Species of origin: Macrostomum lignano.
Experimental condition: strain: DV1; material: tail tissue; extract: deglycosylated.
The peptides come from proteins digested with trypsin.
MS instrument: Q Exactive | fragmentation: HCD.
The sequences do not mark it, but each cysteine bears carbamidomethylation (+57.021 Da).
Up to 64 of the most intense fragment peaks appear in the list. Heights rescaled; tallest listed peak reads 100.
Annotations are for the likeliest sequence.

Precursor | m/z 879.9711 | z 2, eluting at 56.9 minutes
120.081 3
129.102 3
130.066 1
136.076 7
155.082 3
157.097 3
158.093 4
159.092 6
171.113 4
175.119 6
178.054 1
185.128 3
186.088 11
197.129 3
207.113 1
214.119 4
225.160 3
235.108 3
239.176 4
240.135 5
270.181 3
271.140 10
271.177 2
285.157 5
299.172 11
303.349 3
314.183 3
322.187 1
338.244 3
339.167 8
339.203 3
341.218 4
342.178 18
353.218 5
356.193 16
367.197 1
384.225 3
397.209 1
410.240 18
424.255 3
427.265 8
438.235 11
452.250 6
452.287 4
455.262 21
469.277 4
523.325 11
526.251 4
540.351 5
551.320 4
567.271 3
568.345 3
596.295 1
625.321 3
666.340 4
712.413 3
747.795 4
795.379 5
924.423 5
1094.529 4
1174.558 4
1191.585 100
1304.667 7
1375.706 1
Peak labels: 175.119 -> y1 +R, 322.187 -> y2 +F, 567.271 -> y4 +NM, 666.340 -> y5 +V, 795.379 -> y6 +E, 924.423 -> y7 +E, 1094.529 -> y9 +GI, 1191.585 -> y10 +P, 596.295 -> y10++, 1304.667 -> y11 +I, 1375.706 -> y12 +A, 171.113 -> b2 +LG, 270.181 -> b3 +V, 384.225 -> b4 +N, 455.262 -> b5 +A, 568.345 -> b6 +I, 158.093 -> y1-NH3, 1174.558 -> y10-NH3, 367.197 -> b4-NH3, 438.235 -> b5-NH3, 551.320 -> b6-NH3, 427.265 -> a5, 540.351 -> a6, 129.102 -> int GV-CO, 155.082 -> int PG, 157.097 -> int GV, 185.128 -> int AI, 186.088 -> int NA, 214.119 -> int VN, 271.140 -> int GVN, 285.157 -> int VNA, 299.172 -> int NAI, 339.203 -> int AIPG, 342.178 -> int GVNA, 397.209 -> int PGIE, 526.251 -> int PGIEE, 625.321 -> int PGIEEV, 120.081 -> immonium F
Proposed sequence: LGVNAIPGIEEVNMFR
Reliability: fairly confident
Modifications: none | Cleavages seen: 12 of 15 | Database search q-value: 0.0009 | Observed mass: 1757.928 Da | Residues the ladder does not order: L1-G2, G8-I9, N13-M14